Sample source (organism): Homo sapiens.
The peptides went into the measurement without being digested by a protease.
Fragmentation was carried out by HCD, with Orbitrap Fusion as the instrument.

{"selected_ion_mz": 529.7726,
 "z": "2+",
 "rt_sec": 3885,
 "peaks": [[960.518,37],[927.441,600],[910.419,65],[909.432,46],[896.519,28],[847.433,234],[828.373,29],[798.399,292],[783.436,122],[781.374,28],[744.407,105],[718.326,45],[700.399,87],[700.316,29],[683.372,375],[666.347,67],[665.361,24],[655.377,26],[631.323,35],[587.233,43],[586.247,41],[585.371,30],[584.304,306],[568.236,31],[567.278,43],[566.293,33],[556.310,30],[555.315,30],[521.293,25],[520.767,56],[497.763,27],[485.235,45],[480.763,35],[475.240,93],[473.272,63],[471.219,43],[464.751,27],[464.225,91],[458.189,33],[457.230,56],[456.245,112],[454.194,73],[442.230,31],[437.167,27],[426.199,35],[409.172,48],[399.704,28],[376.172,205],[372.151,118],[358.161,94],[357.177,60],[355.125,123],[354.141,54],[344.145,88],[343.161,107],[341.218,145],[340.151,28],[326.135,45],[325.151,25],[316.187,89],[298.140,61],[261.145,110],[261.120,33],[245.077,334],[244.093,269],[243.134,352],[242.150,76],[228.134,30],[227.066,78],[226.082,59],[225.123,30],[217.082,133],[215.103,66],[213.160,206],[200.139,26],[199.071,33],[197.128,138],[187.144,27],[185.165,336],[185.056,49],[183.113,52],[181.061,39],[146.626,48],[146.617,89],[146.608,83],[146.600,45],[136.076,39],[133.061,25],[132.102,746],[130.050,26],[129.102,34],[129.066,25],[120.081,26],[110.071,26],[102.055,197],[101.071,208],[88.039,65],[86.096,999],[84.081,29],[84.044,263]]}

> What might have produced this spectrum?
VLQDQVDEL, 99%

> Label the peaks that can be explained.
84.04 = Imm-E-H2O | 86.10 = Imm-L/I | 88.04 = Imm-D | 101.07 = Imm-Q | 102.06 = Imm-E | 132.10 = y(1) | 185.17 = a(2) | 200.14 = QV-CO internal | 213.16 = b(2) | 215.10 = VD internal | 217.08 = DE-CO internal | 227.07 = DE-H2O internal | 228.13 = QV internal | 242.15 = LQ internal | 243.13 = y(2)-H2O | 244.09 = QD internal | 245.08 = DE internal | 261.15 = y(2) | 326.14 = VDE-H2O internal | 341.22 = b(3) | 343.16 = DQV internal | 344.15 = VDE internal | 357.18 = LQD internal | 358.16 = y(3)-H2O | 372.15 = QDQ internal | 376.17 = y(3) | 456.25 = b(4) | 457.23 = y(4)-H2O | 458.19 = DQVD internal | 471.22 = QDQV internal | 475.24 = y(4) | 485.24 = LQDQ internal | 520.77 = p-H2O 2+ | 556.31 = a(5) | 566.29 = b(5)-H2O | 567.28 = b(5)-NH3 | 584.30 = b(5) | 655.38 = a(6) | 665.36 = b(6)-H2O | 666.35 = b(6)-NH3 | 683.37 = b(6) | 700.32 = y(6)-H2O | 718.33 = y(6) | 781.37 = b(7)-NH3 | 798.40 = b(7) | 828.37 = y(7)-H2O | 909.43 = b(8)-H2O | 910.42 = b(8)-NH3 | 927.44 = b(8)
Looks chimeric with: VLM(ox)DRLPSL/2 at m/z 530.30, with 316.19 = y(3) | 585.37 = y(5) | 631.32 = b(5) | 700.40 = y(6) | 744.41 = b(6) | 847.43 = y(7) | 960.52 = y(8)